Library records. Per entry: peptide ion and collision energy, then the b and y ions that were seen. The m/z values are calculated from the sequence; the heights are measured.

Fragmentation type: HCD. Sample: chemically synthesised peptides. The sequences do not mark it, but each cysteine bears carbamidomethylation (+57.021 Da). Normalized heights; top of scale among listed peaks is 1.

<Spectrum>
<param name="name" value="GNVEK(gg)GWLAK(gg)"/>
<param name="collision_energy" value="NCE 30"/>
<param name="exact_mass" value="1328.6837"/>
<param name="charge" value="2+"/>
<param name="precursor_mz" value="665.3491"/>
<ms2>
<p mz="172.072" intensity="0.48" annotation="b2"/>
<p mz="261.156" intensity="1.00" annotation="y1"/>
<p mz="271.140" intensity="0.22" annotation="b3"/>
<p mz="332.193" intensity="0.91" annotation="y2"/>
<p mz="400.183" intensity="0.06" annotation="b4"/>
<p mz="445.277" intensity="0.27" annotation="y3"/>
<p mz="579.817" intensity="0.07" annotation="y8(2+)"/>
<p mz="631.356" intensity="0.12" annotation="y4"/>
<p mz="636.838" intensity="0.04" annotation="y9(2+)"/>
<p mz="642.321" intensity="0.16" annotation="b5"/>
<p mz="688.378" intensity="0.21" annotation="y5"/>
<p mz="699.342" intensity="0.05" annotation="b6"/>
<p mz="885.421" intensity="0.10" annotation="b7"/>
<p mz="930.516" intensity="0.23" annotation="y6"/>
<p mz="998.505" intensity="0.17" annotation="b8"/>
<p mz="1059.558" intensity="0.23" annotation="y7"/>
<p mz="1069.542" intensity="0.15" annotation="b9"/>
<p mz="1158.627" intensity="0.07" annotation="y8"/>
</ms2>
</Spectrum>

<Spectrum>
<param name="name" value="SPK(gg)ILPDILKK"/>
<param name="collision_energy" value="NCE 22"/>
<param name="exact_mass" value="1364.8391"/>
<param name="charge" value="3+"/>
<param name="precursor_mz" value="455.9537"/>
<ms2>
<p mz="147.113" intensity="0.04" annotation="y1"/>
<p mz="185.092" intensity="0.05" annotation="b2"/>
<p mz="251.192" intensity="0.13" annotation="y4(2+)"/>
<p mz="270.661" intensity="0.03" annotation="b4(2+)"/>
<p mz="275.208" intensity="0.05" annotation="y2"/>
<p mz="327.203" intensity="0.23" annotation="b5(2+)"/>
<p mz="357.231" intensity="0.93" annotation="y6(2+)"/>
<p mz="375.729" intensity="0.04" annotation="b6(2+)"/>
<p mz="388.292" intensity="0.15" annotation="y3"/>
<p mz="413.773" intensity="0.09" annotation="y7(2+)"/>
<p mz="433.243" intensity="0.06" annotation="b7(2+)"/>
<p mz="470.315" intensity="0.06" annotation="y8(2+)"/>
<p mz="489.785" intensity="0.02" annotation="b8(2+)"/>
<p mz="501.376" intensity="0.13" annotation="y4"/>
<p mz="540.314" intensity="0.48" annotation="b4"/>
<p mz="546.327" intensity="0.02" annotation="b9(2+)"/>
<p mz="591.384" intensity="0.15" annotation="y9(2+)"/>
<p mz="616.403" intensity="0.21" annotation="y5"/>
<p mz="639.911" intensity="0.08" annotation="y10(2+)"/>
<p mz="653.398" intensity="0.59" annotation="b5"/>
<p mz="713.456" intensity="1.00" annotation="y6"/>
<p mz="826.540" intensity="0.04" annotation="y7"/>
<p mz="865.478" intensity="0.12" annotation="b7"/>
<p mz="978.562" intensity="0.01" annotation="b8"/>
<p mz="1091.646" intensity="0.02" annotation="b9"/>
</ms2>
</Spectrum>

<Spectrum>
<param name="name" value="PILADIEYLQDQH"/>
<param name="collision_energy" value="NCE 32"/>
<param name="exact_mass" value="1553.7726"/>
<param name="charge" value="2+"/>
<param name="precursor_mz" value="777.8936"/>
<ms2>
<p mz="156.077" intensity="0.71" annotation="y1"/>
<p mz="211.144" intensity="1.00" annotation="b2"/>
<p mz="284.135" intensity="0.21" annotation="y2"/>
<p mz="324.228" intensity="0.22" annotation="b3"/>
<p mz="395.265" intensity="0.15" annotation="b4"/>
<p mz="399.162" intensity="0.32" annotation="y3"/>
<p mz="510.292" intensity="0.40" annotation="b5"/>
<p mz="527.221" intensity="0.23" annotation="y4"/>
<p mz="623.376" intensity="0.09" annotation="b6"/>
<p mz="640.305" intensity="0.39" annotation="y5"/>
<p mz="752.419" intensity="0.14" annotation="b7"/>
<p mz="803.368" intensity="0.40" annotation="y6"/>
<p mz="932.411" intensity="0.47" annotation="y7"/>
<p mz="1045.495" intensity="0.23" annotation="y8"/>
<p mz="1160.522" intensity="0.29" annotation="y9"/>
<p mz="1231.559" intensity="0.41" annotation="y10"/>
<p mz="1344.643" intensity="0.24" annotation="y11"/>
</ms2>
</Spectrum>

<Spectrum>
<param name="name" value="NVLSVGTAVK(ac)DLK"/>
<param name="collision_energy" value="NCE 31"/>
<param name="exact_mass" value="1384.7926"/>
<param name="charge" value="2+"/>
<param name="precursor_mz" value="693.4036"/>
<ms2>
<p mz="147.113" intensity="0.04" annotation="y1"/>
<p mz="214.119" intensity="0.85" annotation="b2"/>
<p mz="260.197" intensity="0.07" annotation="y2"/>
<p mz="327.203" intensity="0.33" annotation="b3"/>
<p mz="375.224" intensity="0.09" annotation="y3"/>
<p mz="414.235" intensity="0.09" annotation="b4"/>
<p mz="486.790" intensity="0.01" annotation="y9(2+)"/>
<p mz="545.329" intensity="0.23" annotation="y4"/>
<p mz="644.398" intensity="0.15" annotation="y5"/>
<p mz="715.435" intensity="0.15" annotation="y6"/>
<p mz="816.483" intensity="0.16" annotation="y7"/>
<p mz="873.504" intensity="1.00" annotation="y8"/>
<p mz="972.572" intensity="0.33" annotation="y9"/>
<p mz="1059.604" intensity="0.85" annotation="y10"/>
<p mz="1172.688" intensity="0.63" annotation="y11"/>
</ms2>
</Spectrum>

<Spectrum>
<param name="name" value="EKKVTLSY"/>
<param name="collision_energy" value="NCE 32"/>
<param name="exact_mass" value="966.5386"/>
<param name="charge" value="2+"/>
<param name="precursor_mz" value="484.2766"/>
<ms2>
<p mz="182.081" intensity="1.00" annotation="y1"/>
<p mz="258.145" intensity="0.04" annotation="b2"/>
<p mz="269.113" intensity="0.84" annotation="y2"/>
<p mz="350.224" intensity="0.03" annotation="b6(2+)"/>
<p mz="382.197" intensity="0.01" annotation="y3"/>
<p mz="386.240" intensity="0.04" annotation="b3"/>
<p mz="393.740" intensity="0.03" annotation="b7(2+)"/>
<p mz="419.755" intensity="0.03" annotation="y7(2+)"/>
<p mz="483.245" intensity="0.01" annotation="y4"/>
<p mz="485.308" intensity="0.07" annotation="b4"/>
<p mz="586.356" intensity="0.05" annotation="b5"/>
<p mz="699.440" intensity="0.09" annotation="b6"/>
<p mz="710.408" intensity="0.10" annotation="y6"/>
<p mz="786.472" intensity="0.09" annotation="b7"/>
<p mz="838.503" intensity="0.01" annotation="y7"/>
</ms2>
</Spectrum>

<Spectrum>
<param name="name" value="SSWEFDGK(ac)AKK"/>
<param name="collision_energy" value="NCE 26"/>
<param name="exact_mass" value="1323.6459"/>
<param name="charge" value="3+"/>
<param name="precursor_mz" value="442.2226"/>
<ms2>
<p mz="147.113" intensity="0.10" annotation="y1"/>
<p mz="175.071" intensity="0.30" annotation="b2"/>
<p mz="275.208" intensity="0.04" annotation="y2"/>
<p mz="287.190" intensity="0.18" annotation="y5(2+)"/>
<p mz="344.703" intensity="0.06" annotation="y6(2+)"/>
<p mz="346.245" intensity="0.06" annotation="y3"/>
<p mz="418.237" intensity="0.25" annotation="y7(2+)"/>
<p mz="482.759" intensity="0.39" annotation="y8(2+)"/>
<p mz="516.350" intensity="0.02" annotation="y4"/>
<p mz="573.372" intensity="0.21" annotation="y5"/>
<p mz="575.798" intensity="1.00" annotation="y9(2+)"/>
<p mz="619.314" intensity="0.34" annotation="y10(2+)"/>
<p mz="688.399" intensity="0.22" annotation="y6"/>
<p mz="835.467" intensity="0.42" annotation="y7"/>
<p mz="964.510" intensity="0.20" annotation="y8"/>
</ms2>
</Spectrum>

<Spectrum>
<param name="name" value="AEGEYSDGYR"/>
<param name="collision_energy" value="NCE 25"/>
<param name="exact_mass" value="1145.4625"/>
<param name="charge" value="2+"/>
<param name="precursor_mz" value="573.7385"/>
<ms2>
<p mz="175.119" intensity="0.04" annotation="y1"/>
<p mz="201.087" intensity="0.70" annotation="b2"/>
<p mz="258.108" intensity="0.15" annotation="b3"/>
<p mz="338.182" intensity="0.02" annotation="y2"/>
<p mz="380.667" intensity="0.06" annotation="y6(2+)"/>
<p mz="387.151" intensity="0.17" annotation="b4"/>
<p mz="395.204" intensity="0.14" annotation="y3"/>
<p mz="473.699" intensity="0.04" annotation="y8(2+)"/>
<p mz="510.231" intensity="0.12" annotation="y4"/>
<p mz="538.220" intensity="0.05" annotation="y9(2+)"/>
<p mz="550.214" intensity="0.04" annotation="b5"/>
<p mz="597.263" intensity="0.44" annotation="y5"/>
<p mz="760.326" intensity="0.59" annotation="y6"/>
<p mz="889.369" intensity="0.09" annotation="y7"/>
<p mz="946.390" intensity="1.00" annotation="y8"/>
<p mz="1075.433" intensity="0.01" annotation="y9"/>
</ms2>
</Spectrum>

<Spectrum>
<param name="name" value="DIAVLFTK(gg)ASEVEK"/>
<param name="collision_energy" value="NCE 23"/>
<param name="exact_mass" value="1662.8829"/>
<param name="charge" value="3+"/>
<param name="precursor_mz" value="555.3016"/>
<ms2>
<p mz="147.113" intensity="0.02" annotation="y1"/>
<p mz="229.118" intensity="0.20" annotation="b2"/>
<p mz="300.155" intensity="0.09" annotation="b3"/>
<p mz="399.224" intensity="0.04" annotation="b4"/>
<p mz="452.740" intensity="0.02" annotation="y7(2+)"/>
<p mz="503.264" intensity="0.04" annotation="y8(2+)"/>
<p mz="504.266" intensity="0.02" annotation="y4"/>
<p mz="512.308" intensity="0.02" annotation="b5"/>
<p mz="576.798" intensity="0.13" annotation="y9(2+)"/>
<p mz="591.298" intensity="0.05" annotation="y5"/>
<p mz="633.340" intensity="0.22" annotation="y10(2+)"/>
<p mz="659.376" intensity="0.03" annotation="b6"/>
<p mz="662.336" intensity="0.06" annotation="y6"/>
<p mz="682.875" intensity="0.17" annotation="y11(2+)"/>
<p mz="718.393" intensity="1.00" annotation="y12(2+)"/>
<p mz="904.473" intensity="0.02" annotation="y7"/>
<p mz="1005.521" intensity="0.04" annotation="y8"/>
<p mz="1152.589" intensity="0.03" annotation="y9"/>
<p mz="1265.674" intensity="0.01" annotation="y10"/>
</ms2>
</Spectrum>

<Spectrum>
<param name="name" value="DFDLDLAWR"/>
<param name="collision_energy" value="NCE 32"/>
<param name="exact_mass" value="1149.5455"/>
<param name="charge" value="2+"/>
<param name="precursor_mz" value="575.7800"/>
<ms2>
<p mz="175.119" intensity="0.27" annotation="y1"/>
<p mz="263.103" intensity="0.39" annotation="b2"/>
<p mz="361.198" intensity="0.13" annotation="y2"/>
<p mz="378.130" intensity="0.52" annotation="b3"/>
<p mz="432.235" intensity="0.24" annotation="y3"/>
<p mz="491.214" intensity="0.05" annotation="b4"/>
<p mz="545.319" intensity="0.51" annotation="y4"/>
<p mz="660.346" intensity="0.69" annotation="y5"/>
<p mz="773.430" intensity="0.46" annotation="y6"/>
<p mz="888.457" intensity="1.00" annotation="y7"/>
</ms2>
</Spectrum>

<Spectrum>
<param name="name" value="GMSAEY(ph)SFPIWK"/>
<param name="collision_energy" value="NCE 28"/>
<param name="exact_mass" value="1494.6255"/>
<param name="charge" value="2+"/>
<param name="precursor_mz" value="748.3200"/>
<ms2>
<p mz="147.113" intensity="0.26" annotation="y1"/>
<p mz="189.069" intensity="0.25" annotation="b2"/>
<p mz="276.101" intensity="0.10" annotation="b3"/>
<p mz="333.192" intensity="0.38" annotation="y2"/>
<p mz="543.329" intensity="1.00" annotation="y4"/>
<p mz="575.254" intensity="0.10" annotation="y8(2+)"/>
<p mz="610.773" intensity="0.37" annotation="y9(2+)"/>
<p mz="654.289" intensity="0.24" annotation="y10(2+)"/>
<p mz="777.429" intensity="0.36" annotation="y6"/>
<p mz="1020.459" intensity="0.82" annotation="y7"/>
<p mz="1149.502" intensity="0.44" annotation="y8"/>
<p mz="1220.539" intensity="0.23" annotation="y9"/>
<p mz="1307.571" intensity="0.31" annotation="y10"/>
</ms2>
</Spectrum>

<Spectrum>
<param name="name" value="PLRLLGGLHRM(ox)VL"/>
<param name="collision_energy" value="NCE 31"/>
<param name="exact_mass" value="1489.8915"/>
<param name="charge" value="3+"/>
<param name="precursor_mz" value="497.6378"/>
<ms2>
<p mz="132.102" intensity="0.61" annotation="y1"/>
<p mz="211.144" intensity="0.10" annotation="b2"/>
<p mz="231.170" intensity="0.13" annotation="y2"/>
<p mz="240.668" intensity="0.07" annotation="b4(2+)"/>
<p mz="297.210" intensity="0.19" annotation="b5(2+)"/>
<p mz="336.187" intensity="0.80" annotation="y5(2+)"/>
<p mz="354.232" intensity="0.15" annotation="b7(2+)"/>
<p mz="367.245" intensity="0.12" annotation="b3"/>
<p mz="392.729" intensity="0.13" annotation="y6(2+)"/>
<p mz="410.774" intensity="0.10" annotation="b8(2+)"/>
<p mz="449.750" intensity="0.11" annotation="y8(2+)"/>
<p mz="479.303" intensity="0.20" annotation="b9(2+)"/>
<p mz="480.329" intensity="0.11" annotation="b4"/>
<p mz="534.307" intensity="0.44" annotation="y4"/>
<p mz="557.354" intensity="0.35" annotation="b10(2+)"/>
<p mz="593.413" intensity="0.11" annotation="b5"/>
<p mz="630.872" intensity="0.38" annotation="b11(2+)"/>
<p mz="640.885" intensity="0.15" annotation="y11(2+)"/>
<p mz="650.435" intensity="0.19" annotation="b6"/>
<p mz="671.366" intensity="0.63" annotation="y5"/>
<p mz="680.406" intensity="0.45" annotation="b12(2+)"/>
<p mz="697.427" intensity="0.25" annotation="y12(2+)"/>
<p mz="707.456" intensity="1.00" annotation="b7"/>
<p mz="820.540" intensity="0.55" annotation="b8"/>
<p mz="898.493" intensity="0.08" annotation="y8"/>
</ms2>
</Spectrum>

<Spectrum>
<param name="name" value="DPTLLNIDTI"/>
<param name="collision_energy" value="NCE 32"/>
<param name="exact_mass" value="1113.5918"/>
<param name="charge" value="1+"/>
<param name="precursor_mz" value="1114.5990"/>
<ms2>
<p mz="213.087" intensity="0.13" annotation="b2"/>
<p mz="233.150" intensity="0.05" annotation="y2"/>
<p mz="314.135" intensity="0.97" annotation="b3"/>
<p mz="348.177" intensity="0.04" annotation="y3"/>
<p mz="427.219" intensity="0.92" annotation="b4"/>
<p mz="540.303" intensity="1.00" annotation="b5"/>
<p mz="575.304" intensity="0.03" annotation="y5"/>
<p mz="654.346" intensity="0.68" annotation="b6"/>
<p mz="688.388" intensity="0.03" annotation="y6"/>
<p mz="767.430" intensity="0.37" annotation="b7"/>
<p mz="882.457" intensity="0.04" annotation="b8"/>
<p mz="983.504" intensity="0.03" annotation="b9"/>
</ms2>
</Spectrum>

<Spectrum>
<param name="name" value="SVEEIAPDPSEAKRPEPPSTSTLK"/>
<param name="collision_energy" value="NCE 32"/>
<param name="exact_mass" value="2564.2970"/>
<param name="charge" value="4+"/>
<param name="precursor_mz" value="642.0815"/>
<ms2>
<p mz="147.113" intensity="0.08" annotation="y1"/>
<p mz="187.108" intensity="0.49" annotation="b2"/>
<p mz="260.197" intensity="0.04" annotation="y2"/>
<p mz="316.150" intensity="0.14" annotation="b3"/>
<p mz="415.735" intensity="0.01" annotation="y8(2+)"/>
<p mz="445.193" intensity="0.15" annotation="b4"/>
<p mz="543.293" intensity="0.03" annotation="y15(3+)"/>
<p mz="558.277" intensity="0.03" annotation="b5"/>
<p mz="575.644" intensity="0.74" annotation="y16(3+)"/>
<p mz="606.833" intensity="0.04" annotation="y11(2+)"/>
<p mz="613.986" intensity="0.07" annotation="y17(3+)"/>
<p mz="646.337" intensity="0.86" annotation="y18(3+)"/>
<p mz="670.016" intensity="0.52" annotation="y19(3+)"/>
<p mz="670.880" intensity="0.01" annotation="y12(2+)"/>
<p mz="706.399" intensity="0.10" annotation="y13(2+)"/>
<p mz="707.711" intensity="0.01" annotation="y20(3+)"/>
<p mz="726.367" intensity="0.03" annotation="b7"/>
<p mz="770.920" intensity="0.07" annotation="y14(2+)"/>
<p mz="793.739" intensity="0.03" annotation="y22(3+)"/>
<p mz="814.436" intensity="0.14" annotation="y15(2+)"/>
<p mz="830.462" intensity="0.11" annotation="y8"/>
<p mz="862.963" intensity="1.00" annotation="y16(2+)"/>
<p mz="920.476" intensity="0.16" annotation="y17(2+)"/>
<p mz="969.002" intensity="0.66" annotation="y18(2+)"/>
<p mz="1004.521" intensity="0.19" annotation="y19(2+)"/>
<p mz="1056.557" intensity="0.03" annotation="y10"/>
<p mz="1061.063" intensity="0.04" annotation="y20(2+)"/>
</ms2>
</Spectrum>